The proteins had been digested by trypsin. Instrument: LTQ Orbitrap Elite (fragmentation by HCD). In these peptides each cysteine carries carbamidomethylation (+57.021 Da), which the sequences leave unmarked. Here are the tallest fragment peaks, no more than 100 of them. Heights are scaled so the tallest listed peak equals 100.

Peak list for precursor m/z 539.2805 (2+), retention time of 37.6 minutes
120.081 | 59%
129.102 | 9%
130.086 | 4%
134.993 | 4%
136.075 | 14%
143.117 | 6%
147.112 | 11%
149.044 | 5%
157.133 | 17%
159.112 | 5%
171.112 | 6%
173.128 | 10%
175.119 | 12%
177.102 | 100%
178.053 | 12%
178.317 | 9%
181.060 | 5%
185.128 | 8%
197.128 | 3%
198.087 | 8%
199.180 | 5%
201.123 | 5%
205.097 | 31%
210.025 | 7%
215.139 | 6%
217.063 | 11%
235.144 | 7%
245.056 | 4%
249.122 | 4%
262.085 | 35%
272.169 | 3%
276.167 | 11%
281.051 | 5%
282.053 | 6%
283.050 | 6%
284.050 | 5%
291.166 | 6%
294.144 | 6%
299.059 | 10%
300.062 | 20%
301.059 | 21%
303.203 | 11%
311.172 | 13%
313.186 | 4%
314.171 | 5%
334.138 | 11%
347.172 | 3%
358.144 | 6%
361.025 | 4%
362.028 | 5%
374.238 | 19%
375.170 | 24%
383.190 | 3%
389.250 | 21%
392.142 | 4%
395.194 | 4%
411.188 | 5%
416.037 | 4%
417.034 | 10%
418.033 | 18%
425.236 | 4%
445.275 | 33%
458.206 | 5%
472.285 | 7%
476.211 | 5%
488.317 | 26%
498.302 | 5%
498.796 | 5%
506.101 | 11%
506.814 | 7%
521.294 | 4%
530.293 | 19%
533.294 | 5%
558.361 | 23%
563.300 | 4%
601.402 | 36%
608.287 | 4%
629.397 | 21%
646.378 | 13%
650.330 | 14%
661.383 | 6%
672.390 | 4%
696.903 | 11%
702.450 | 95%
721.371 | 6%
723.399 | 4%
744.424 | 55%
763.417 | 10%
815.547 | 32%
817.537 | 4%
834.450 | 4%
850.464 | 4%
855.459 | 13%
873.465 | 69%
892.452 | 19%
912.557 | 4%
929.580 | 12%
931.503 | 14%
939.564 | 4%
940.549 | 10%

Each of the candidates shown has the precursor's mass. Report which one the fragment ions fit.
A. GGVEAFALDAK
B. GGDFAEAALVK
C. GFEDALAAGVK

C
Matched b and y ion counts: 1 for A, 1 for B and 10 for C.

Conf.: 0.99
Assigned peaks: immonium F (120.08), y1-H2O (129.10), y1-NH3 (130.09), y1 (147.11), a2 (177.10), b2 (205.10), y3 (303.20), int LAAG (313.19), b3 (334.14), y4 (374.24), int FED (392.14), y5 (445.28), y6 (558.36), y7 (629.40), y8 (744.42), y9-H2O (855.46), y9 (873.47)
Another precursor seems to contribute: M[Oxidation]NLTLVITR, charge 2, m/z 538.81; its peaks: y1 (175.12), b2 (262.09), y2 (276.17), b3 (375.17), y3 (389.25), y4 (488.32), y5 (601.40), y6 (702.45), y8 (929.58)